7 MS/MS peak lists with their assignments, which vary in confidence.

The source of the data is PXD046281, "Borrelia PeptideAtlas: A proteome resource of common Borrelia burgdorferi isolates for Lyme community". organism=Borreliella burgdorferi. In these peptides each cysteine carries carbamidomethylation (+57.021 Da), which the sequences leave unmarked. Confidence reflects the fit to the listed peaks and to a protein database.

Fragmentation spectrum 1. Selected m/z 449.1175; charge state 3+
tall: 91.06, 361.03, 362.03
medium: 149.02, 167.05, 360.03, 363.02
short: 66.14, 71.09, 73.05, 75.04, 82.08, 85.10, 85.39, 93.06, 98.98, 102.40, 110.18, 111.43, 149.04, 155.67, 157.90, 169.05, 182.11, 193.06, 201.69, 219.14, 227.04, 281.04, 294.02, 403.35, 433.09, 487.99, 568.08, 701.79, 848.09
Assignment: not identified

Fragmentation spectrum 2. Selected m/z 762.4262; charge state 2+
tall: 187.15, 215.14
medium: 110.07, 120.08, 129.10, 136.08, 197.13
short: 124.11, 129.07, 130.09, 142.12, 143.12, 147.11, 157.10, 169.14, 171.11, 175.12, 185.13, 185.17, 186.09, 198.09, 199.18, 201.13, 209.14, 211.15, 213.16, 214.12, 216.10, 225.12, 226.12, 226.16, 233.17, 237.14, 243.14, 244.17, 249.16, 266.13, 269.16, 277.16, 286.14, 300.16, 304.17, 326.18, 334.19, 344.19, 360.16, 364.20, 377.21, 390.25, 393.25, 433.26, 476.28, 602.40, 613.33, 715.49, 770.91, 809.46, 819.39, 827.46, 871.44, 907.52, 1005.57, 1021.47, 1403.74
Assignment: [+42.0106]-QSFIPVPVHVTEK selected as M+1, 0.99
Bond coverage: 6 of 12 | Order not fixed by the main ion series: Q1-I4, P5-V6, P7-V8, T11-E12
Identified fragments: 110.07: imm. H; 120.08: imm. F; 129.10: y1-H2O; 130.09: y1-NH3; 147.11: y1; 334.19: int(PVH); 377.21: y3; 393.25: int(PVPV); 433.26: int(VPVH); 476.28: y4; 613.33: y5; 809.46: y7; 1005.57: y9

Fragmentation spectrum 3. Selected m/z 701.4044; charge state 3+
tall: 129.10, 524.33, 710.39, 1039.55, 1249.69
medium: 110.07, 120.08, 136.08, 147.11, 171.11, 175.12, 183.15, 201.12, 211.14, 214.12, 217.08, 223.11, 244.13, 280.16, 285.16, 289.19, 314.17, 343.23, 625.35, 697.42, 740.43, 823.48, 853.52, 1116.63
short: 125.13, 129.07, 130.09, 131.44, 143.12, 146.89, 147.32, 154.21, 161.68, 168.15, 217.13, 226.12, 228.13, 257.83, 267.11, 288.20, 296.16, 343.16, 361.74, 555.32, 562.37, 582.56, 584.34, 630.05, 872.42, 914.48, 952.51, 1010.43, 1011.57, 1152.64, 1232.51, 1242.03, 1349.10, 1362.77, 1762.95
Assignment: [+42.0106]-IGAVDKILPLSEIADHVLR selected as M+1, 0.98
Bond coverage: 10 of 18 | Order not fixed by the main ion series: I1-I7, A14-D15, H16-V17
Identified fragments: 110.07: imm. H; 175.12: y1; 228.13: int(GAV); 288.20: y2; 296.16: int(EIA-H2O); 314.17: int(EIA); 343.16: int(GAVD); 524.33: y4; 625.35: y11++; 710.39: y6; 823.48: y7; 952.51: y8; 1039.55: y9; 1152.64: y10; 1249.69: y11; 1362.77: y12

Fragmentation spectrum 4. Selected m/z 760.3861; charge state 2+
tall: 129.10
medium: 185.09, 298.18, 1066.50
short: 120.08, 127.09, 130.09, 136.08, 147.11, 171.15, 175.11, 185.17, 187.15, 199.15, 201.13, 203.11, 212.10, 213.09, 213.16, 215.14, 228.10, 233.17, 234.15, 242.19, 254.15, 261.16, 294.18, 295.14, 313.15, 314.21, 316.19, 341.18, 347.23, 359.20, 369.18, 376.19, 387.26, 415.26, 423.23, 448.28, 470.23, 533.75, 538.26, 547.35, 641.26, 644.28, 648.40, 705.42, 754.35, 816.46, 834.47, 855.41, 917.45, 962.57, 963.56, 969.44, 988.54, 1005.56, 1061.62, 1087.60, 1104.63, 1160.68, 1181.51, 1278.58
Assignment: none found

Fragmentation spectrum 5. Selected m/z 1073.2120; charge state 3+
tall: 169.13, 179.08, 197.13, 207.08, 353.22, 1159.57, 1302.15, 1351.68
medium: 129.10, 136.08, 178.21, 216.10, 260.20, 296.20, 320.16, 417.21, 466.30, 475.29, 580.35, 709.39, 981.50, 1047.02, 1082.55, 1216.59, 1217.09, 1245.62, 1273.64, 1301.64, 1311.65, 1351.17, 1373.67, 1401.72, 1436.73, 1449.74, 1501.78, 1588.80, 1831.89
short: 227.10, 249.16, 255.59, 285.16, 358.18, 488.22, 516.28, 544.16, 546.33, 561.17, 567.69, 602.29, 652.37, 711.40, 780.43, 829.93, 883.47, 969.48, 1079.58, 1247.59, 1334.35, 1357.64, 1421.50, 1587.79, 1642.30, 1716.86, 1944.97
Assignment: not identified

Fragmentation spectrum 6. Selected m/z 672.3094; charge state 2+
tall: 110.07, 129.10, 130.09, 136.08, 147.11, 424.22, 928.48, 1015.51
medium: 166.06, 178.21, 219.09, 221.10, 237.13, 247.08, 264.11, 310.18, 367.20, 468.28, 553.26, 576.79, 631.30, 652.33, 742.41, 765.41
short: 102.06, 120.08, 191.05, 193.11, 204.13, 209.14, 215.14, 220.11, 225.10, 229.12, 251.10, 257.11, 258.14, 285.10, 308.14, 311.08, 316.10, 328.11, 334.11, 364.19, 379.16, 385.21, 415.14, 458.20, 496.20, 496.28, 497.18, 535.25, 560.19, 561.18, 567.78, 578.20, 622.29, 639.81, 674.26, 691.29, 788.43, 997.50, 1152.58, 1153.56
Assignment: [+42.0106]-M[+15.9949]HSYIVEGGYK selected as M+2, 0.90
Bond coverage: 10 of 10 | Order not fixed by the main ion series: none
Identified fragments: 102.06: imm. E; 110.07: imm. H; 129.10: y1-H2O; 130.09: y1-NH3; 136.08: imm. Y; 147.11: y1; 225.10: int(HS); 229.12: int(VE); 251.10: int(SY); 310.18: y2; 364.19: int(SYI); 367.20: y3; 424.22: y4; 535.25: y5-H2O; 553.26: y5; 567.78: y10-H2O++; 576.79: y10++; 652.33: y6; 765.41: y7; 928.48: y8; 997.50: y9-H2O; 1015.51: y9; 1152.58: y10; 1153.56: y10 13C

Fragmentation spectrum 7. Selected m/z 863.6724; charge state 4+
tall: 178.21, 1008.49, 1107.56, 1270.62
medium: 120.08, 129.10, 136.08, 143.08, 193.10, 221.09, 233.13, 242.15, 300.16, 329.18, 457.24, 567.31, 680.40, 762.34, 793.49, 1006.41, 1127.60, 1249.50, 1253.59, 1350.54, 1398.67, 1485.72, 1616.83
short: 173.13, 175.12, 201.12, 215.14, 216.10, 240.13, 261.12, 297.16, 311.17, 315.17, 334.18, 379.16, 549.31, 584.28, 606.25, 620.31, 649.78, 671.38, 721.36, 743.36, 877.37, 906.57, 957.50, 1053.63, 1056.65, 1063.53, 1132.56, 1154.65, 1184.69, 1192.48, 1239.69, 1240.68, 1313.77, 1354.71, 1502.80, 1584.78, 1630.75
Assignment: unassigned